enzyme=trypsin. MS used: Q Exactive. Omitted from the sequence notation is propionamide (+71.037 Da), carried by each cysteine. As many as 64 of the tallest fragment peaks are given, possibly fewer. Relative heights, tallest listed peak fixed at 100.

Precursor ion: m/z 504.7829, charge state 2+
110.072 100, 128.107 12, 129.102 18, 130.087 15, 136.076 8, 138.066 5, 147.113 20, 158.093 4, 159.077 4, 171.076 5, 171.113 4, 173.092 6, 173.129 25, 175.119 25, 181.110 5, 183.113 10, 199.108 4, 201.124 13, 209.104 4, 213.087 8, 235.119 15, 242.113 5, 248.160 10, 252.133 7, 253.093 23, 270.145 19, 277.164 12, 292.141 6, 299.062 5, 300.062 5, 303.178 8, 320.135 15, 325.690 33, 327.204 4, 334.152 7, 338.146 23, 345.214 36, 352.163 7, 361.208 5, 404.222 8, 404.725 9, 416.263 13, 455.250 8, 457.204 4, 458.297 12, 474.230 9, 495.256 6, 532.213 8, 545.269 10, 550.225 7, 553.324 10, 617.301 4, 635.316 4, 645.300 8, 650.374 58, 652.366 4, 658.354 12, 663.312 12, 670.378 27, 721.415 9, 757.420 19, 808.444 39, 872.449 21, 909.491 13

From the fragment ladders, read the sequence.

The precursor sits at m/z 504.7829 with charge 2+, so the neutral mass is 1007.551 Da.

y ladder, starting at 19.018 for water plus a proton, read from the C-terminus:
y1 175.119: +156.101 = R
y ion 303.178: +128.059 = a gap consistent with Q, or A + G
y ion 416.263: +113.085 = L/I
y ion 553.324: +137.061 = H
y ion 650.374: +97.050 = P
y ion 721.415: +71.041 = A
y ion 808.444: +87.029 = S
y ion 909.491: +101.047 = T
Between the last y ion and the whole peptide (MH+): 99.07 = V

The steps fix VTSAPHL{128.059}R, where a mass stands for residues that they leave open. Mass does not tell L from I, so L stands for either.

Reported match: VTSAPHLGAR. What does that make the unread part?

GA weighs 128.059, for the gap of 128.059.
Its calculated mass is 1007.551 Da, and the precursor gives 1007.551.

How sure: 99%
Interpreted peaks: imm H at 110.072 | y1-NH3 at 158.093 | int SA at 159.077 | int LG at 171.113 | a2 at 173.129 | y1 at 175.119 | b2-H2O at 183.113 | b2 at 201.124 | int PH at 235.119 | b3-H2O at 270.145 | y5 2+ at 277.164 | y3 at 303.178 | y6 2+ at 325.690 | y7 2+ at 361.208 | y8 2+ at 404.725 | y4 at 416.263 | y9 2+ at 455.250 | y5 at 553.324 | y6 at 650.374 | y7 at 721.415 | y8 at 808.444 | y9 at 909.491